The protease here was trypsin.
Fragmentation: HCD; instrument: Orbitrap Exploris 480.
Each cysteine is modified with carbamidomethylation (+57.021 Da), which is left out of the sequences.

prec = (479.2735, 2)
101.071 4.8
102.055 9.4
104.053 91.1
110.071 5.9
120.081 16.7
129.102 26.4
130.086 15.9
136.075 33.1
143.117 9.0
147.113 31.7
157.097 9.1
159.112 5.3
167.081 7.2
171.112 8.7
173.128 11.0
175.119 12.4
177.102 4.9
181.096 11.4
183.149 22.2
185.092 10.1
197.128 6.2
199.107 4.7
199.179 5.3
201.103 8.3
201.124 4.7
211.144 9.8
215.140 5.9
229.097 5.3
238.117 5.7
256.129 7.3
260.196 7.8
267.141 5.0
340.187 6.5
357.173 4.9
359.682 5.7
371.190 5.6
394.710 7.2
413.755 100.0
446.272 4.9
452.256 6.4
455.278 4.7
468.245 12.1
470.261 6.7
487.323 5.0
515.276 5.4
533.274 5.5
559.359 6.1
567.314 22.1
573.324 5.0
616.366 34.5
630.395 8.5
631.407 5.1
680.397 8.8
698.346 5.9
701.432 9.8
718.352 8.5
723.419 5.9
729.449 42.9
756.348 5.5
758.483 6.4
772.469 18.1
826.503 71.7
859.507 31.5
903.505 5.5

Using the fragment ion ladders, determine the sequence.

A neutral mass of 956.532 Da follows from the precursor at m/z 479.2735 with charge 2+.

Reading the y ions from the C-terminus, with water plus a proton (19.018) as the start:
y1 147.113: +128.095 = K
y2 260.196: +113.083 = L/I
y4 487.323: +227.127 = a gap, perhaps A + R, or L/I + N, or Q + V
y5 616.366: +129.043 = E
y6 729.449: +113.083 = L/I
y7 826.503: +97.054 = P
How far from the last y ion to MH+? 131.04 = M

b series from the N-terminal end, starting value H+ (1.007):
b2 229.097: +228.090 = a gap, perhaps M + P, or N + N
b ion 698.346: +469.249 = a gap (residues unknown)
The gap from the last b ion to the whole peptide (MH+, less water) is 241.18, which corresponds to a gap, perhaps K + L/I

The steps fix MPLE<gap 227.127>LK, where a mass stands for residues that they leave open. Leu and Ile weigh the same, so both are written L.

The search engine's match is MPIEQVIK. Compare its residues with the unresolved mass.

Gap 227.127 -> QV (227.127)
Whole peptide: calculated 956.536 Da, measured 956.532.

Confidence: 99%
Annotated peaks: 147.113 -> y1; 260.196 -> y2; 487.323 -> y4; 616.366 -> y5; 729.449 -> y6; 826.503 -> y7; 413.755 -> y7^2; 229.097 -> b2; 698.346 -> b6; 129.102 -> y1-18; 130.086 -> y1-17; 201.103 -> a2; 183.149 -> internal PI-28; 211.144 -> internal PI; 340.187 -> internal PIE; 371.190 -> internal IEQ; 468.245 -> internal PIEQ; 470.261 -> internal IEQV; 567.314 -> internal PIEQV; 680.397 -> internal PIEQVI; 101.071 -> Q immonium; 102.055 -> E immonium; 104.053 -> M immonium